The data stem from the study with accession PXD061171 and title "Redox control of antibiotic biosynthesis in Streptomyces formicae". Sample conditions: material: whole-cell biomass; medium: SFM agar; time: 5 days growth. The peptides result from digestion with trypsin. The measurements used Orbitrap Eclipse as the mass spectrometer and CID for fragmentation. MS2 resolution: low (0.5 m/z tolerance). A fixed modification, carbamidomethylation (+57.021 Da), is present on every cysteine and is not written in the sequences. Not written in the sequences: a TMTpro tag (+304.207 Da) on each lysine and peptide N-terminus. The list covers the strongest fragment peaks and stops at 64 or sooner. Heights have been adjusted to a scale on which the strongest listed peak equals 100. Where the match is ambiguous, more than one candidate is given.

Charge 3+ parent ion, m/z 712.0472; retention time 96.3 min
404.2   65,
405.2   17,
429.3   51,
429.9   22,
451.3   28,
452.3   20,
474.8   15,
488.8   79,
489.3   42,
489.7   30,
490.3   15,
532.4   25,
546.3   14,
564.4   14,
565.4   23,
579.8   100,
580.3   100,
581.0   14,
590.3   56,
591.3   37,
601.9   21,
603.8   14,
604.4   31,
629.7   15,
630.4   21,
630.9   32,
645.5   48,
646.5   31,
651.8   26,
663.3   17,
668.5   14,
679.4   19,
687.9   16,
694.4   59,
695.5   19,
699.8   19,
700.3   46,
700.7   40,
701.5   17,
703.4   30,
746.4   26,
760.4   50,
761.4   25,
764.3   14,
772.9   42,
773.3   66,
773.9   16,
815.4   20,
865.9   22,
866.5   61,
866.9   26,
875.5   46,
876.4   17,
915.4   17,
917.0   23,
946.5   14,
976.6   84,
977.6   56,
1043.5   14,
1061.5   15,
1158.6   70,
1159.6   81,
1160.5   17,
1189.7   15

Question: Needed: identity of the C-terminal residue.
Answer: The residue is arginine (R).

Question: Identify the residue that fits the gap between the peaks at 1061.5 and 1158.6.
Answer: Spacing 97.1 -> proline (P), residue mass 97.1.

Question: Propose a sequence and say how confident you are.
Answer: NLLTETPDWGLWTQR
Conf.: 99%

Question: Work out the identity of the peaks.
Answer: 579.8 [y_9++] | 976.6 [b_6+] | 1158.6 [y_9+] | 773.3 [b_11++] | 404.2 [y_3+] | 590.3 [y_4+] | 977.6 [b_6+ M+1] | 760.4 [y_6+] | 645.5 [b_3+] | 875.5 [b_5+] | 703.4 [y_5+] | 746.4 [b_4+] | 532.4 [b_2+] | 761.4 [y_6+ M+1] | 865.9 [b_12++] | 630.4 [y_10++] | 405.2 [y_3+ M+1] | 876.4 [b_5+ M+1] | 687.9 [b_9++] | 1061.5 [y_8+] | 1043.5 [y_8-H2O+] | 946.5 [y_7+]

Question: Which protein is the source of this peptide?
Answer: Uncharacterized protein (KY5_7302c, A0A291QKG9), residues 34 to 48.

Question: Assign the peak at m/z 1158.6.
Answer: That's y_9+ at m/z 1158.6, in other words the last 9 residues (PDWGLWTQR), charge 1+.